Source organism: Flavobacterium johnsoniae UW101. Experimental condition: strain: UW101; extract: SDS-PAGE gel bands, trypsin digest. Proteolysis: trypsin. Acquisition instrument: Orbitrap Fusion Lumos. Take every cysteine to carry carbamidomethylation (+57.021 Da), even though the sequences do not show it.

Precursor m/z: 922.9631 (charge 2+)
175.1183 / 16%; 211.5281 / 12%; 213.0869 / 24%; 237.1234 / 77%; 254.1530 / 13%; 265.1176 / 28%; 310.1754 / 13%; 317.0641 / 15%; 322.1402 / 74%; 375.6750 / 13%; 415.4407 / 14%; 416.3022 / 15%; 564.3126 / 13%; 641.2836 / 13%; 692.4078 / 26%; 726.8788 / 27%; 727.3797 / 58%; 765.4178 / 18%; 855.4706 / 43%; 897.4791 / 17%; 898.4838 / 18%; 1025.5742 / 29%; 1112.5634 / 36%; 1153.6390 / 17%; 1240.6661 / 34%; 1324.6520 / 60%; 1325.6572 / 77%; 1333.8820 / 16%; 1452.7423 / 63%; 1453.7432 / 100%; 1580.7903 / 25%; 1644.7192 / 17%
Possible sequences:
1. TYGAPDSQGIYFELRK | 99%
Chemical formula: C84H125N21O26; Precursor mass error: +0.6 ppm; Bonds covered: 9 of 15; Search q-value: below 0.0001; Organism: Flavobacterium johnsoniae
Assigned peaks: int(PD) at 213.0869; a2+ at 237.1234; b2+ at 265.1176; b3+ at 322.1402; y3+ at 416.3022; y5+ at 692.4078; y12++ at 726.8788; y6+ at 855.4706; y8+ at 1025.5742; y9+ at 1153.6390; y10+ at 1240.6661; y12+ at 1452.7423; y12+ M+1 at 1453.7432; y14+ at 1580.7903